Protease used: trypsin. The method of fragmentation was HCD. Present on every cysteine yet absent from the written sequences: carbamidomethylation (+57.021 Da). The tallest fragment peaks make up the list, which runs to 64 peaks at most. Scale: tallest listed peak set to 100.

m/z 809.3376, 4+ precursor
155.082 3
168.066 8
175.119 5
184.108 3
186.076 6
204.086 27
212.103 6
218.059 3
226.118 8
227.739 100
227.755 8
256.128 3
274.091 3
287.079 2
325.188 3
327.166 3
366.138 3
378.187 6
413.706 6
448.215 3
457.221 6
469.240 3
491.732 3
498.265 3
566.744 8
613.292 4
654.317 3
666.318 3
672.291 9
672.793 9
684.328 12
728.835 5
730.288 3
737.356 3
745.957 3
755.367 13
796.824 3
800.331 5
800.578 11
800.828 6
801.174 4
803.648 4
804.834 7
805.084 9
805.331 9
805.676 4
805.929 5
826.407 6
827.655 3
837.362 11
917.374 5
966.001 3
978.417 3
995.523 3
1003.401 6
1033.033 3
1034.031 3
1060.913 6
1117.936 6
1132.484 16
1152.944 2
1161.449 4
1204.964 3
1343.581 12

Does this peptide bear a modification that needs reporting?
The answer is yes: deamidation on N17.

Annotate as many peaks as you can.
175.119,y1+
730.288,y5+
978.417,y7+
1132.484,y9+
566.744,y9++
1343.581,y11+
672.291,y11++
728.835,y12++
837.362,y14++
917.374,y15++
1003.401,y17++
1060.913,y18++
1117.936,y19++
1161.449,y20++
1204.964,y21++
803.648,y21+++
256.128,b3+
327.166,b4+
469.240,b6+
613.292,b8+
684.328,b9+
755.367,b10+
826.407,b11+
800.331,y13-NH3++
1152.944,y20-NH3++
666.318,b9-H2O+
737.356,b10-H2O+
804.834,p-H2O++++
805.084,p-NH3++++
226.118,PGA internal
325.188,LPN internal
672.793,y11++ 13C
800.828,y13-NH3++ 13C
805.331,p-NH3++++ 13C

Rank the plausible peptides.
1. TPGAAASGAAASSNDGN(deam)CGCLPNPGTFEECHR | high, 95%

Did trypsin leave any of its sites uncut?
No, none.

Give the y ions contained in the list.
y1, y5, y7, y9, y11, y12, y14, y15, y17, y18, y19, y20 and y21.

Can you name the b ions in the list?
b3, b4, b6, b8, b9, b10 and b11.